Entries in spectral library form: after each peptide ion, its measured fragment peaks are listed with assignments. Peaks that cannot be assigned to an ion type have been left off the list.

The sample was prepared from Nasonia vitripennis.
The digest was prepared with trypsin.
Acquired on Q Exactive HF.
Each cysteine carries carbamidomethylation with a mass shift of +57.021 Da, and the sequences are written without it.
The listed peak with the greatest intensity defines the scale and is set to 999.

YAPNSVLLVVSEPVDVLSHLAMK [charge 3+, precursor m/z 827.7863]
207.1130	352	a2
212.1032	289	internal PN
213.1592	98	internal VL
227.1750	94	internal LL
235.1073	148	b2
278.1525	87	y2
281.1249	125	internal PNS-H2O
299.1351	241	internal PNS
312.1547	156	internal PVD
326.2441	121	internal VLL
349.1918	85	y3
398.2037	199	internal PNSV
511.2883	190	internal PNSVL
599.3322	82	y5
605.3372	498	y11++
624.3713	329	internal PNSVLL
686.3652	243	y6
713.3746	125	y13++
762.9101	170	y14++
799.4474	200	y7
812.4463	148	y15++
868.9848	99	y16++
869.4867	143	y16++ isotope
898.5177	140	y8
925.5275	148	y17++
1013.5463	323	y9
1112.6090	94	y10
1209.6660	999	y11
1338.7123	149	y12
1425.7426	404	y13
1524.8083	236	y14
1623.8646	96	y15
Estimated confidence: very high